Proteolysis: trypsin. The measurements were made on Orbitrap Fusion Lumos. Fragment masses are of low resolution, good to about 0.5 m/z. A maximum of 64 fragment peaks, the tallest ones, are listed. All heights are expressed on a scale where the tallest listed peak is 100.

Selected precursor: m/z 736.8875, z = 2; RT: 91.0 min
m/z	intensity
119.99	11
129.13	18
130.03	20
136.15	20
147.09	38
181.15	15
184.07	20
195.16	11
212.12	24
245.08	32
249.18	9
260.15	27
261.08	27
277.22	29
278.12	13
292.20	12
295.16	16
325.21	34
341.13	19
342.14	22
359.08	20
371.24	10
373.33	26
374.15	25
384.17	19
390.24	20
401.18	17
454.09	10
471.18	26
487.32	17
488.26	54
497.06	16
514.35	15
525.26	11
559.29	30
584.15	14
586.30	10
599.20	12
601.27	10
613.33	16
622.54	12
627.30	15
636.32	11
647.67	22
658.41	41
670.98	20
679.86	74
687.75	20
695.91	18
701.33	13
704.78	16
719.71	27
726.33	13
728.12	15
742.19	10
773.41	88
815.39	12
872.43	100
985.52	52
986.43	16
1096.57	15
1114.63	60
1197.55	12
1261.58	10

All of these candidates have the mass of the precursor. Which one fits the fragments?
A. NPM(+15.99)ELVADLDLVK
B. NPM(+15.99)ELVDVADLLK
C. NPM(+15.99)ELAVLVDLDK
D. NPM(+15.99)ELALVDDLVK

Option B. How many b and y ions match? 11 for A, 16 for B, 11 for C and 11 for D.

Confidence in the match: very high, 99%
Interpreted peaks: 129.13 [y1-H2O], 130.03 [y1-NH3], 147.09 [y1], 184.07 [a2], 212.12 [b2], 260.15 [y2], 341.13 [b3-H2O], 342.14 [b3-NH3], 359.08 [b3], 373.33 [y3], 471.18 [b4-NH3 or y4-NH3], 488.26 [y4], 559.29 [y5], 584.15 [b5-NH3], 601.27 [b5], 658.41 [y6], 679.86 [y12++], 728.12 [prec-H2O++], 773.41 [y7], 815.39 [b7], 872.43 [y8], 985.52 [y9], 986.43 [y9 isotope], 1096.57 [y10-H2O], 1114.63 [y10], 1261.58 [y11]